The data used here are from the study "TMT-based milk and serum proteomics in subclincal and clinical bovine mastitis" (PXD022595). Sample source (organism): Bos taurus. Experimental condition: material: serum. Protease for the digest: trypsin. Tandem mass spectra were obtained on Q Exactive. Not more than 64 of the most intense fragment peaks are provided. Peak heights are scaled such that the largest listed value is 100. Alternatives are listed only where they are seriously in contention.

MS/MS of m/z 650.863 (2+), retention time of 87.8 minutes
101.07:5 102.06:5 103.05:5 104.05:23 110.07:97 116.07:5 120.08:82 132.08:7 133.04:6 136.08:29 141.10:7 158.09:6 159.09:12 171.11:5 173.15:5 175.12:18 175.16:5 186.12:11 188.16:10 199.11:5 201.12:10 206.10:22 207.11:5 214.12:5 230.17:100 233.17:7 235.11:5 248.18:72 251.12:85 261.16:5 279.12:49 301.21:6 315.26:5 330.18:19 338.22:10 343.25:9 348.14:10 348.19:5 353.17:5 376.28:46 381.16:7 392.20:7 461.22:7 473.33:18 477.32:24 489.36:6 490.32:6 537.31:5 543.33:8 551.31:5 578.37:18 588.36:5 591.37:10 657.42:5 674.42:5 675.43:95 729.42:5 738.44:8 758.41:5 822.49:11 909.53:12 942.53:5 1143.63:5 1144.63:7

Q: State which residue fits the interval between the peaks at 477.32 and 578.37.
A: The gap is 101.05, which matches threonine (T), residue mass 101.05.

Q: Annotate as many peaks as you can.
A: y1 (376.28), y2 (477.32), y3 (578.37), y4 (675.43), y4²⁺ (338.22), y5 (822.49), y6 (909.53), b2 (279.12), b3 (392.20), y4-H2O (657.42), b4-H2O (461.22), a2 (251.12), internal PT-CO (171.11), internal PT (199.11), internal LS (201.12), internal SF-CO (207.11), internal FL-CO (233.17), internal SF (235.11), internal FL (261.16), internal FLS-H2O (330.18), internal FLS (348.19), immonium M (104.05), immonium F (120.08), tag ion (230.17)

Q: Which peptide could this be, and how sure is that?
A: MFLSFPTTK[+229.1629] (secure, 99%)

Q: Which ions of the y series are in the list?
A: y1, y2, y3, y4, y5 and y6.

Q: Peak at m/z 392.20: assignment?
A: The annotation at m/z 392.20 is b3, which stands for the first 3 residues (MFL), charge 1+.

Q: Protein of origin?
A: Hemoglobin subunit alpha (HBA, P01966), residues 33 to 41 (other genes whose proteins hold it: 1).

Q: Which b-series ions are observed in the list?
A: b2 and b3.